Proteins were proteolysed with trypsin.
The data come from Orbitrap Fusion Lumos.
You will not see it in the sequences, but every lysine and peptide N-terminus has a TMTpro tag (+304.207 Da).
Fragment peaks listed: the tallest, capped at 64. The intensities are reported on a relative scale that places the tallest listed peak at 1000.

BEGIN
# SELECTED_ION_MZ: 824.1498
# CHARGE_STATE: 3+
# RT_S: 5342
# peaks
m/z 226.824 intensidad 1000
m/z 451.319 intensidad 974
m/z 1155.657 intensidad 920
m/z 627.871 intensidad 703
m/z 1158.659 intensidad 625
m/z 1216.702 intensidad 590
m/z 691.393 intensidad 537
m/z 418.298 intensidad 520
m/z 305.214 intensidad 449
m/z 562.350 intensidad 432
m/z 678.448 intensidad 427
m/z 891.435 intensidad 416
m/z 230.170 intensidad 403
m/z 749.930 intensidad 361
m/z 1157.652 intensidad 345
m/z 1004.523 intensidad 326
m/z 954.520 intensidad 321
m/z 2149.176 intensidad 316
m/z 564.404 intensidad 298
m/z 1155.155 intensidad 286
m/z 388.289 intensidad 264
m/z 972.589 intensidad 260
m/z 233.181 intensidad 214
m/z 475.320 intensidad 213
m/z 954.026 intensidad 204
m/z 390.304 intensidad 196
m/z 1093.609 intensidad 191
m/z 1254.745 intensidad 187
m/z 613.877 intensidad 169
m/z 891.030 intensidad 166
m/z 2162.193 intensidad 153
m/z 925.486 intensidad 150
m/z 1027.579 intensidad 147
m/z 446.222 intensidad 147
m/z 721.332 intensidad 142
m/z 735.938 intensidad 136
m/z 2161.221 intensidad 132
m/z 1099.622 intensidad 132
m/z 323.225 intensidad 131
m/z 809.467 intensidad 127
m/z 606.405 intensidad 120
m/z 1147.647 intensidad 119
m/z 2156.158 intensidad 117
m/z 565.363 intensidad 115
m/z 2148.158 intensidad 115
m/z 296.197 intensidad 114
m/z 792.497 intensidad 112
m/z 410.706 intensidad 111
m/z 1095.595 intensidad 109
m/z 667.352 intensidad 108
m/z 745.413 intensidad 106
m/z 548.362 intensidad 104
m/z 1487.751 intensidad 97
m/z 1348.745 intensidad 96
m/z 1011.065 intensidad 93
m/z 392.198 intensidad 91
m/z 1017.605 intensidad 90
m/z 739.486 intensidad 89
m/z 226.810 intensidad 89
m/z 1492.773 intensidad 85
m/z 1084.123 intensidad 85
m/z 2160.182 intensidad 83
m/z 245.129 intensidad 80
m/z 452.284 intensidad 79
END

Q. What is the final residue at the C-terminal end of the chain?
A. Lysine (K)

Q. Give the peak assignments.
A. y1 at 451.319 | y2 at 564.404 | y3 at 678.448 | y5 at 972.589 | y7 at 1216.702 | b1 at 418.298 | b2 at 475.320 | b4 at 691.393 | b5 2+ at 562.350 | b6 at 1254.745 | b6 2+ at 627.871 | b8 2+ at 749.930 | b11 2+ at 954.026 | a1 at 390.304 | internal PFF at 392.198 | cleaved tag at 305.214 | b11 2+ isotope at 954.520

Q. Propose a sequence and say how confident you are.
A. LGTDKMPFFFNLK - firm, 99%